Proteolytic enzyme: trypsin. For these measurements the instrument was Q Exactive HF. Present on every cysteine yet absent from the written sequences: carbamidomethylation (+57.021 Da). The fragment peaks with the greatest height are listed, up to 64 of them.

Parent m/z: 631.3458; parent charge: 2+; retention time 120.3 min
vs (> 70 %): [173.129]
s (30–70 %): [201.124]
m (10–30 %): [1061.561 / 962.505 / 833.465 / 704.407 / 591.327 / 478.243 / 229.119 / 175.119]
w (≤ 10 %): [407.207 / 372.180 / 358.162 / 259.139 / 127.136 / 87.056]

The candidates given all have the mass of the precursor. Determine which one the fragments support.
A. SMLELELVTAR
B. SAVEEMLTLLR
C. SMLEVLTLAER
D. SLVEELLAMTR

Candidate D, SLVEELLAMTR.

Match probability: 0.99
Ion assignments: 173.129 a2, 201.124 b2, 478.243 y4, 962.505 y8, 833.465 y7, 591.327 y5, 175.119 y1, 229.119 int(VE), 704.407 y6, 1061.561 y9, 407.207 y3, 358.162 int(VEE), 259.139 y2-NH3